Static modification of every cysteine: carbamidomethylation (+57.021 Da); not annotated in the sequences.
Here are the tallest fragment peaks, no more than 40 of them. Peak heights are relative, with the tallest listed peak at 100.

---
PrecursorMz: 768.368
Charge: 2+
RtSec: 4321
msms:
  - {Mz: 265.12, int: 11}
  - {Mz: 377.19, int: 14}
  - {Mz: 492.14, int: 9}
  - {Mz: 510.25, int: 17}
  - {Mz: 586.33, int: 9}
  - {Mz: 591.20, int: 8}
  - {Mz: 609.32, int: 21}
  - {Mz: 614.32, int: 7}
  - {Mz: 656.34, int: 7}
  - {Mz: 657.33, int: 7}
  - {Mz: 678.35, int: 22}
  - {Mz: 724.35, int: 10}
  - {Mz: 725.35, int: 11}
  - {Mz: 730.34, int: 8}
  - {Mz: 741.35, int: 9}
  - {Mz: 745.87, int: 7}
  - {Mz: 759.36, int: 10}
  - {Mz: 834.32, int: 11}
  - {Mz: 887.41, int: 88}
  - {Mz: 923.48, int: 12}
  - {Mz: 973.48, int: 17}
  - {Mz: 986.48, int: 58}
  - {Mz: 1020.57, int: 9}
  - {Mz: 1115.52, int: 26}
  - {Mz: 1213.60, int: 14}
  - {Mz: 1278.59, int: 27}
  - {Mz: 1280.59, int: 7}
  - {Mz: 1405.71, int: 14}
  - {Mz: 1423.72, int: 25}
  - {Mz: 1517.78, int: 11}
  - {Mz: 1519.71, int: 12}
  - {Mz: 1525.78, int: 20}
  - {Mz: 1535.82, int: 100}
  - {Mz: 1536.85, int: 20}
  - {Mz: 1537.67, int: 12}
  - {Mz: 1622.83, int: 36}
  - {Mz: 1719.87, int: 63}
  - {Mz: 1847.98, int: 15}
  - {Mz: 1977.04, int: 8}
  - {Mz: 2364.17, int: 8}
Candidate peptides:
  TGVYEVYDVFSEK (prob. 0.99)
PTMs: none | Elemental formula: C71H102N14O24 | Explained intensity: 32% | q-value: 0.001 | Order not fixed by the main ion series: T1-V3, F10-K13
Assigned peaks: 510.25 = y4+, 609.32 = y5+, 724.35 = y6+, 887.41 = y7+, 986.48 = y8+, 1115.52 = y9+, 1278.59 = y10+, 759.36 = p-H2O++

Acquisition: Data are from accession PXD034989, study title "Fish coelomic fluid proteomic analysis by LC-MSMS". Protease: trypsin. Acquisition was done on timsTOF Pro.